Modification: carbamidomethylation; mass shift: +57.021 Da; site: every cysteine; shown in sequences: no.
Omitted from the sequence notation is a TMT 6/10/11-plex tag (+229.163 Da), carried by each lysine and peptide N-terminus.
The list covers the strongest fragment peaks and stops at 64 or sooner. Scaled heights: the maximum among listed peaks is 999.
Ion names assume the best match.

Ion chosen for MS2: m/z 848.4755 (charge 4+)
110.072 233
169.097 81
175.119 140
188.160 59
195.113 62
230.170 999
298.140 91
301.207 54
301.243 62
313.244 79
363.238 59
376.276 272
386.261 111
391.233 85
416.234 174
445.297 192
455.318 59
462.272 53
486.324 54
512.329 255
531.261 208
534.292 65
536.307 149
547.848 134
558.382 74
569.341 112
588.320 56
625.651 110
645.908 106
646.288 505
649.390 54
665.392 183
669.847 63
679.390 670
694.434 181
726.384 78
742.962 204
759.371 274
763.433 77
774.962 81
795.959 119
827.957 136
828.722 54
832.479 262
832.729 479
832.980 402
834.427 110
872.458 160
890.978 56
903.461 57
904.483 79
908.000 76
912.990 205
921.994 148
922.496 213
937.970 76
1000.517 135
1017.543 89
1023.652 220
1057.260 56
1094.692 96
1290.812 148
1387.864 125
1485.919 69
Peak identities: {"y1": 175.119, "y12 2+": 774.962, "b1": 301.207, "b2": 416.234, "b3": 531.261, "b4": 646.288, "b5": 759.371, "b6": 872.458, "b7": 1000.517, "b8 2+": 679.390, "b10 2+": 763.433, "b11 2+": 827.957, "b13 2+": 921.994, "y5-CH4SO": 569.341, "y7-CH4SO": 1023.652, "y8-CH4SO": 1094.692, "y10-CH4SO": 1290.812, "y11-CH4SO": 1387.864, "y12-CH4SO 2+": 742.962, "b13-H2O 2+": 912.990, "precursor-CH4SO 4+": 832.479, "internal PAE": 298.140, "internal PPPV": 391.233, "internal PPPVA": 462.272, "whole tag": 230.170, "precursor-CH4SO 4+ iso1": 832.729, "precursor-CH4SO 4+ iso2": 832.980, "b13 2+ iso1": 922.496}
Sequence: ADDDIIQKPAETSPPPVAPKPM(ox)TLR
Confidence: 99%
Modified residues: oxidation on M22
Molecular formula: C142[13C]12H255N34[15N]3O45S
Calculated monoisotopic mass: 3389.8837 Da
Precursor mass error: -3.2 ppm
Intensity explained: 64%
Protein match: Cordon-bleu protein-like 1 (Cobll1, Q3UMF0)
Taxon: Mus musculus
Residues the ladder does not order: P9-A10, T12-S13, P14-L24

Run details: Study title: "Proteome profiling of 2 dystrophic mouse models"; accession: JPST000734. In terms of species, the sample is from Mus musculus. Recorded for this sample: strain: C57BL/6 background; material: tibialis anterior muscle; health: mixed: healthy and Duchenne muscular dystrophy models; multiplexed genotypes: wild type, mdx, mdx52 (3 mice each); fraction: IEF fraction 65. Digestion enzyme: trypsin. Spectra were recorded on Q Exactive using HCD fragmentation.